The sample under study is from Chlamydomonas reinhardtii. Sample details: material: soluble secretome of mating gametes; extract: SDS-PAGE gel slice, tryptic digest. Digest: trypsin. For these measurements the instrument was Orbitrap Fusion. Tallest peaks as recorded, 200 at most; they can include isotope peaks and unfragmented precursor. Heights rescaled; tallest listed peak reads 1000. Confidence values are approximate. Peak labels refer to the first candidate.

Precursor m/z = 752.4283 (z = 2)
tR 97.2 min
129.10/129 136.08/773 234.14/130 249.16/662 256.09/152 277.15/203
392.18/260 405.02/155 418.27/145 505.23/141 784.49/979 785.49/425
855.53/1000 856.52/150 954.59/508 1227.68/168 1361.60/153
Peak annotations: 234.14 y2 +SK | 418.27 y4 +LA | 784.49 y8 | 855.53 y9 +A | 954.59 y10 +V | 1227.68 y13 +DSA | 277.15 b2 +LY | 392.18 b3 +D | 129.10 y1-18 | 249.16 a2 | 136.08 imm. Y | 785.49 y8 isotope
Candidate: LYDSAVAPGVLLASK
Confidence: 90%
Chemical formula: C69H114N16O21
Error: +5.1 ppm
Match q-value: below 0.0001
From protein: Tyrosine-protein kinase ephrin type A/B receptor-like domain-containing protein (CHLRE_16g650600v5, A8J9H7)
Measured neutral mass: 1502.842 Da
Order not fixed by the main ion series: L1-Y2, S4-A5, P8-L11, L12-A13, S14-K15